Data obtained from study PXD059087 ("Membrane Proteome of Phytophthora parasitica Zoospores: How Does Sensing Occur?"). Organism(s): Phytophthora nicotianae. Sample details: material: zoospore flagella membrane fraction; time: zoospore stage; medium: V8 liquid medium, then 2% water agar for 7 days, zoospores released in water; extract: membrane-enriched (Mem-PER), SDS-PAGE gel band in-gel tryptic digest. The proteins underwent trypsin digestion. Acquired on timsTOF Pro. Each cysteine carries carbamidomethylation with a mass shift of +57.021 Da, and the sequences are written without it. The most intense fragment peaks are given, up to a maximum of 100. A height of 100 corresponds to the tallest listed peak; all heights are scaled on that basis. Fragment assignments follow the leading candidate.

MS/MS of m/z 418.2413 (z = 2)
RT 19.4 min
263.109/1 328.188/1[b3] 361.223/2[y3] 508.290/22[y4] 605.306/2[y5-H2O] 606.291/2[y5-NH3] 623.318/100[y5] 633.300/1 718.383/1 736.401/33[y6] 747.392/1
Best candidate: VIDFVSR (0.99)
Elemental formula: C38H62N10O11
Explained intensity: 97%
Backbone bonds with an ion: 4 of 6
Measured neutral mass: 834.468 Da
Order not fixed by the main ion series: V5-R7